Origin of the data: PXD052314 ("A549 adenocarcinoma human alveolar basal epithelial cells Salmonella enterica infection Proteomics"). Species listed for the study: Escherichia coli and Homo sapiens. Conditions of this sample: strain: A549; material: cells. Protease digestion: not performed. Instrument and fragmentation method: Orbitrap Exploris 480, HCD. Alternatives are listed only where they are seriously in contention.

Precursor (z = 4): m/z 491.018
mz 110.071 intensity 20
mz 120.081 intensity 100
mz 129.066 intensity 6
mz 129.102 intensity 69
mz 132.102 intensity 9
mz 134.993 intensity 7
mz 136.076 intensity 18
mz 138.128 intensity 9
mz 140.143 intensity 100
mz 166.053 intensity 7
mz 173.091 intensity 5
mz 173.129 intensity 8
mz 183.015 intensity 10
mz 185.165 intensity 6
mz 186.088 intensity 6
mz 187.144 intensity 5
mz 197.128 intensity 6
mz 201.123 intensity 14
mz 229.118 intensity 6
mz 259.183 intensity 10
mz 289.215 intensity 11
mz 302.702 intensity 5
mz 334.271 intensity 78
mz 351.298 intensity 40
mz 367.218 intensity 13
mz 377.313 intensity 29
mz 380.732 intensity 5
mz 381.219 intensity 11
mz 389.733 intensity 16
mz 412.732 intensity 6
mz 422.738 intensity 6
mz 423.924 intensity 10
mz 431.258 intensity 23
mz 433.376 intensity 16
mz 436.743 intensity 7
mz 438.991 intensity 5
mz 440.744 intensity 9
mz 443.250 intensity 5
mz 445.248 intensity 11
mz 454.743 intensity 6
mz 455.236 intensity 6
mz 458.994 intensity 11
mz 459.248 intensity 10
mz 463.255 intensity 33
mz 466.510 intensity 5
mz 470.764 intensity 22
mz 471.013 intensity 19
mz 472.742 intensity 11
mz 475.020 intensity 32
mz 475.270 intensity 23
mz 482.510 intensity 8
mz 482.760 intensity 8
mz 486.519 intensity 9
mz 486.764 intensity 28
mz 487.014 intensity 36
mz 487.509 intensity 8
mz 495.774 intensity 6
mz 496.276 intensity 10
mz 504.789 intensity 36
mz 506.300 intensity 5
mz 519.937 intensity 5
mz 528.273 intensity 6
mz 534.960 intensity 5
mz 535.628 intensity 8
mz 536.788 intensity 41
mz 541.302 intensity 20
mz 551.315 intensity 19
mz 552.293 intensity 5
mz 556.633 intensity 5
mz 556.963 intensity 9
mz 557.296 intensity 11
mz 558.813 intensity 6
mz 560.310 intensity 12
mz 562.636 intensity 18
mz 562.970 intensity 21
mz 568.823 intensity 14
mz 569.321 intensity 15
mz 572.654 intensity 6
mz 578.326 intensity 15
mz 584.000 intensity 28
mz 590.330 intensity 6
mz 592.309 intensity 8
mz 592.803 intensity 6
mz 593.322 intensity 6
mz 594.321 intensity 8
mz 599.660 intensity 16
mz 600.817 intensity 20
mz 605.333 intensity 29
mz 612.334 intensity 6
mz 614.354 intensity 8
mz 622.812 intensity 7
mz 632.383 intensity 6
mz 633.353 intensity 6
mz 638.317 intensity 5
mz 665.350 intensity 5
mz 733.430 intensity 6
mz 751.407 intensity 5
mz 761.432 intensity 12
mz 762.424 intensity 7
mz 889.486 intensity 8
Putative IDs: {"FKRISEQFTAM(ox)FRRK": "firm"}
Theoretical neutral mass: 1960.0465 Da
Intensity explained: 42%
Bond coverage: 7 of 14
Measured neutral mass: 1960.043 Da
Interpreted peaks: F immonium at 120.081; y1-H2O at 129.102; y6-CH4SO++ at 380.732; b6++ at 381.219; y6++ at 412.732; y7-CH4SO++ at 431.258; b7++ at 445.248; y7-NH3++ at 454.743; y7++ at 463.255; p-CH4SO++++ at 475.020; p-CH4SO++++ isotope at 475.270; p-H2O++++ at 486.519; p-NH3++++ at 486.764; p-NH3++++ isotope at 487.014; y8-CH4SO++ at 504.789; y8-NH3++ at 528.273; y8++ at 536.788; y13+++ at 562.636; y13+++ isotope at 562.970; y9-CH4SO++ at 568.823; y9-CH4SO++ isotope at 569.321; y9-NH3++ at 592.309; y9++ at 600.817; y14+++ at 605.333; b5 at 632.383; y10++ at 665.350; b6 at 761.432; b7 at 889.486